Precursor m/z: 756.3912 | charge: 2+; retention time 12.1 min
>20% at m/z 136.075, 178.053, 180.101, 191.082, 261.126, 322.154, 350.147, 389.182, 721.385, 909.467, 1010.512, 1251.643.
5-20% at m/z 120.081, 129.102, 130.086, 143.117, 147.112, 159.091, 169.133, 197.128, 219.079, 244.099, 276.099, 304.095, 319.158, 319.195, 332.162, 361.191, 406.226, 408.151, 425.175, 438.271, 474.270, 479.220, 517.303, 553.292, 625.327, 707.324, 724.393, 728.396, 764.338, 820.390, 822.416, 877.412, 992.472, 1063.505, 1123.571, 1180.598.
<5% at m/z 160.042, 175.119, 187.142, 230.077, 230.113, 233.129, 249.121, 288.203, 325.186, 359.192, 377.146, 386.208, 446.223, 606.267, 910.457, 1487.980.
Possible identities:
  LM[+15.9949]AGITSTPAFSTAK 0.99
Elemental formula: C66H110N16O22S | Calculated monoisotopic mass: 1510.7701 Da | Precursor mass error: -1.5 ppm | Intensity explained: 48% | Protein match: Farnesyl diphosphate synthase (fps, Q9NH03) | Observed mass: 1510.768 Da | Cleavage: one end was not made by the enzyme | Order not fixed by the main ion series: L1-M2, P9-A10, T13-A14
Annotation: 1010.512: y10, 261.126: b2, 1251.643: y13, 721.385: y7, 909.467: y9, 389.182: b4, 406.226: y4, 1180.598: y12, 129.102: y1-H2O, 197.128: b2-CH4SO, 332.162: b3, 147.112: y1, 1123.571: y11, 822.416: y8, 361.191: y7²⁺, 120.081: immonium F, 553.292: y5, 438.271: b5-CH4SO, 130.086: y1-NH3, 319.195: y3, 276.099: internal M[+15.9949]AG, 724.393: prec-CH4SO²⁺, 359.192: internal GITS, 233.129: a2, 325.186: b4-CH4SO, 446.223: y9-H2O²⁺

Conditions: Organisms in this study: Dictyostelium discoideum and Salmonella enterica subsp. enterica serovar Typhimurium str. 14028S. For digestion, trypsin was used. Recorded with HCD fragmentation (instrument: Q Exactive).